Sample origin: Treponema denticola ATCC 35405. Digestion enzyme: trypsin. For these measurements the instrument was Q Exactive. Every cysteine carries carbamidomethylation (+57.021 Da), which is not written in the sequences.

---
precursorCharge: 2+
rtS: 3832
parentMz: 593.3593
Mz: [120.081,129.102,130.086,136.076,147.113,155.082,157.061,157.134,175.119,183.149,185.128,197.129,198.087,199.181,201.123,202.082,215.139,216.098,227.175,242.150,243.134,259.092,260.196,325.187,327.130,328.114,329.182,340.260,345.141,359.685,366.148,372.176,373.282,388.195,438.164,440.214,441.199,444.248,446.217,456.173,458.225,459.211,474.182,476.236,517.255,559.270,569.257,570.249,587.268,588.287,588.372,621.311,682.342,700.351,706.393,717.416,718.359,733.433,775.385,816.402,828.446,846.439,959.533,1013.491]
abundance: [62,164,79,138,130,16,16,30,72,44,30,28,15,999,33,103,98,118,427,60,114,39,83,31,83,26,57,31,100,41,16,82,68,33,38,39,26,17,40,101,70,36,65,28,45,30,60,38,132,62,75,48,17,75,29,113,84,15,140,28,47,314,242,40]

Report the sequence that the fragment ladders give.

The neutral mass of the precursor (m/z 593.3593, 2+) is 1184.704 Da.

y series, read from the C-terminus, starting from water plus a proton (19.018):
y1 147.113: +128.095 = K
y2 260.196: +113.083 = L/I
y3 373.282: +113.086 = L/I
y5 588.372: +215.090 = tentatively N + T, or Q + S, order unknown
y6 717.416: +129.044 = E
y8 959.533: +242.117 = tentatively E + L/I, or N + Q, order unknown
MH+ exceeds the last y ion by 226.18, corresponding to perhaps L/I + L/I

b ladder, read from the N-terminal end, beginning with a proton (1.007):
b2 227.175: +226.168 = perhaps L/I + L/I
b3 340.260: +113.085 = L/I

The complement of y 717.416 lies 129.04 from b 340.260: E

Sequence with mass gaps: <gap 226.168>LEE<gap 215.090>LLK. Any L could be I.

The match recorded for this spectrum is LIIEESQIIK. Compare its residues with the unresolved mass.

226.168 Da is LI, whose residues add up to 226.168.
215.090 Da is SQ, whose residues add up to 215.091.
Total: 1184.702 Da calculated, 1184.704 Da from the precursor.

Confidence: 0.99
Peak assignments: y1-18 at 129.102, y1-17 at 130.086, y1 at 147.113, internal SQ-18 at 198.087, a2 at 199.181, internal IE-28 at 215.139, internal SQ at 216.098, b2 at 227.175, internal QI at 242.150, internal IE at 243.134, internal EE at 259.092, y2 at 260.196, internal ESQ-18 at 327.130, internal SQI at 329.182, b3 at 340.260, internal ESQ at 345.141, internal IEE at 372.176, y3 at 373.282, internal ESQI at 458.225, internal IEES at 459.211, internal EESQ at 474.182, y5 at 588.372, y6 at 717.416, y7-18 at 828.446, y8 at 959.533